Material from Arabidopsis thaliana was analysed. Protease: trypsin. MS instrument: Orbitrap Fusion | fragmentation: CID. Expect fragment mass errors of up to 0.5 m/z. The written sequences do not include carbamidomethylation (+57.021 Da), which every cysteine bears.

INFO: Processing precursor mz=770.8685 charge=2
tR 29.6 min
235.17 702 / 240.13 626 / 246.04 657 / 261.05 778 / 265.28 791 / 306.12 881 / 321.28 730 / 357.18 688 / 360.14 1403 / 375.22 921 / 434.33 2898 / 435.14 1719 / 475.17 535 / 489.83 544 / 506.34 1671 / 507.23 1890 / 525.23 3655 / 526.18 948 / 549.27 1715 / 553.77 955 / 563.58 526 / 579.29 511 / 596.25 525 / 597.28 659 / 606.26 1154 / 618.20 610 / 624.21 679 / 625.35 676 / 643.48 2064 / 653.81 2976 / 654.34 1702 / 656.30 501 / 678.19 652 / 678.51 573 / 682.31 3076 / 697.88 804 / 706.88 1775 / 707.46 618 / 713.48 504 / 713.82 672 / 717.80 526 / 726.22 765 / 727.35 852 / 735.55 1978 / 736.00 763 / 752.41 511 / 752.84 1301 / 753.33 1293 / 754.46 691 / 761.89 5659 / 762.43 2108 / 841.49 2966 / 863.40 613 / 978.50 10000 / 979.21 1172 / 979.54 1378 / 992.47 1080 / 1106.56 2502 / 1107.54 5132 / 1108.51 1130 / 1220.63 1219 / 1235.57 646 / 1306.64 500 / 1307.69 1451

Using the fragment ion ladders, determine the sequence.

Charge 2+ and m/z 770.8685 put the neutral mass of the precursor at 1539.722 Da.

y-ion ladder, read starting at the C-terminus, from H2O plus a proton (19.018):
y? 321.28: +302.26 = an unassigned stretch
y? 434.33: +113.05 = L/I
y? 549.27: +114.94 = D
y? 678.51: +129.24 = E
y? 841.49: +162.98 = Y
y? 978.50: +137.01 = H
y? 1106.56: +128.06 = K/Q
y? 1235.57: +129.01 = E
y? 1306.64: +71.07 = A
Subtract the last y ion from the whole peptide (MH+): 234.09 = a gap, perhaps A + Y, or F + S, or H + P, or M(+15.99) + S

b ions: N-terminus first, starting mass one proton (1.007):
b2 235.17: +234.16 = a gap, perhaps A + Y, or F + S, or H + P, or M(+15.99) + S
b3 306.12: +70.95 = A
b? 863.40: +557.28 = an unassigned stretch
b? 992.47: +129.07 = E
b? 1107.54: +115.07 = D
b? 1220.63: +113.09 = L/I
b? 1307.69: +87.06 = S
MH+ - H2O - last b ion: 215.03 = a gap, perhaps K/Q + S, or N + T

Together the steps give [gap 234.16]AE(K/Q)HYEDLS[gap 215.03], with each open stretch written as its mass. Leu and Ile weigh the same, so both are written L.

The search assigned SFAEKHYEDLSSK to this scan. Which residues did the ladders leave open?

SF accounts for the 234.16 gap (calc. 234.100).
SK accounts for the 215.03 gap (calc. 215.127).
The whole peptide comes to 1539.721 Da, against 1539.722 measured.

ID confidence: 99%
Fragment ions: 235.17 [b2], 306.12 [b3], 321.28 [y3], 434.33 [y4], 489.83 [y8(2+)], 549.27 [y5], 553.77 [y9(2+)], 653.81 [y11(2+)], 678.51 [y6], 682.31 [b6-H2O], 697.88 [b12(2+)], 727.35 [y12(2+)], 761.89 [precursor-H2O(2+)], 841.49 [y7], 863.40 [b7], 978.50 [y8], 992.47 [b8], 1106.56 [y9], 1107.54 [b9], 1108.51 [b9 M+1], 1220.63 [b10], 1235.57 [y10], 1306.64 [y11], 1307.69 [b11]